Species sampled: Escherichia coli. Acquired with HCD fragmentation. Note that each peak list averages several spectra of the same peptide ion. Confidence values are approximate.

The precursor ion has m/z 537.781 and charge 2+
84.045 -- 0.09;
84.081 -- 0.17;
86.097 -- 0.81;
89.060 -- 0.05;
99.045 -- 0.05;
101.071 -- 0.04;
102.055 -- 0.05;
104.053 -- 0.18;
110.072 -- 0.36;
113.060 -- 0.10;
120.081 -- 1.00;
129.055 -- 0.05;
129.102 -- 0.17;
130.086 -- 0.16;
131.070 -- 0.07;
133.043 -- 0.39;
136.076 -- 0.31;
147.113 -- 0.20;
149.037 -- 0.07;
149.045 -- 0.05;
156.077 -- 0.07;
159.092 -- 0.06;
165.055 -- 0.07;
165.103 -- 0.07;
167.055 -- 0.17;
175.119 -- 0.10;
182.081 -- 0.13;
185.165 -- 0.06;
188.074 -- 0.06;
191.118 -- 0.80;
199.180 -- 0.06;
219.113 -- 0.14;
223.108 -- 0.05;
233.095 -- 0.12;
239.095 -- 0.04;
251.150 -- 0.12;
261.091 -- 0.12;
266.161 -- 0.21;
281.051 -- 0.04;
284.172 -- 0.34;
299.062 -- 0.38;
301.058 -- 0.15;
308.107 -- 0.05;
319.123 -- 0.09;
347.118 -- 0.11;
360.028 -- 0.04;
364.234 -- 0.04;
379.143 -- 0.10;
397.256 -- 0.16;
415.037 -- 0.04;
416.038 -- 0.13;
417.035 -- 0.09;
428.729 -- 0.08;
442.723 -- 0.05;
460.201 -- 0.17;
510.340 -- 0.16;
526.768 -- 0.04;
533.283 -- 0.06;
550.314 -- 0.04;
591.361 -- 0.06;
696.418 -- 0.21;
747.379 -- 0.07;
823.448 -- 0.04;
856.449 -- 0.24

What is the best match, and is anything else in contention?
  AFC[Carbamidomethyl]WLLHK (99%)

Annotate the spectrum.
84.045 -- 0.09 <n/a>;
84.081 -- 0.17 <immonium K-NH3>;
86.097 -- 0.81 <immonium L/I>;
89.060 -- 0.05 <n/a>;
99.045 -- 0.05 <n/a>;
101.071 -- 0.04 <n/a>;
102.055 -- 0.05 <n/a>;
104.053 -- 0.18 <n/a>;
110.072 -- 0.36 <immonium H>;
113.060 -- 0.10 <n/a>;
120.081 -- 1.00 <immonium F>;
129.055 -- 0.05 <n/a>;
129.102 -- 0.17 <y1-H2O>;
130.086 -- 0.16 <y1-NH3>;
131.070 -- 0.07 <n/a>;
133.043 -- 0.39 <immonium C(cam)>;
136.076 -- 0.31 <n/a>;
147.113 -- 0.20 <y1>;
149.037 -- 0.07 <n/a>;
149.045 -- 0.05 <n/a>;
156.077 -- 0.07 <n/a>;
159.092 -- 0.06 <immonium W>;
165.055 -- 0.07 <n/a>;
165.103 -- 0.07 <n/a>;
167.055 -- 0.17 <n/a>;
175.119 -- 0.10 <n/a>;
182.081 -- 0.13 <n/a>;
185.165 -- 0.06 <n/a>;
188.074 -- 0.06 <n/a>;
191.118 -- 0.80 <a2>;
199.180 -- 0.06 <n/a>;
219.113 -- 0.14 <b2>;
223.108 -- 0.05 <n/a>;
233.095 -- 0.12 <n/a>;
239.095 -- 0.04 <n/a>;
251.150 -- 0.12 <int LH>;
261.091 -- 0.12 <n/a>;
266.161 -- 0.21 <y2-H2O>;
281.051 -- 0.04 <n/a>;
284.172 -- 0.34 <y2>;
299.062 -- 0.38 <n/a>;
301.058 -- 0.15 <n/a>;
308.107 -- 0.05 <int FC[Carbamidomethyl]>;
319.123 -- 0.09 <int C[Carbamidomethyl]W-CO>;
347.118 -- 0.11 <int C[Carbamidomethyl]W>;
360.028 -- 0.04 <n/a>;
364.234 -- 0.04 <int LLH>;
379.143 -- 0.10 <b3>;
397.256 -- 0.16 <y3>;
415.037 -- 0.04 <n/a>;
416.038 -- 0.13 <n/a>;
417.035 -- 0.09 <n/a>;
428.729 -- 0.08 <y6++>;
442.723 -- 0.05 <n/a>;
460.201 -- 0.17 <int C[Carbamidomethyl]WL>;
510.340 -- 0.16 <y4>;
526.768 -- 0.04 <n/a>;
533.283 -- 0.06 <n/a>;
550.314 -- 0.04 <int WLLH>;
591.361 -- 0.06 <n/a>;
696.418 -- 0.21 <y5>;
747.379 -- 0.07 <n/a>;
823.448 -- 0.04 <n/a>;
856.449 -- 0.24 <y6>

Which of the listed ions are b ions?
b2 and b3.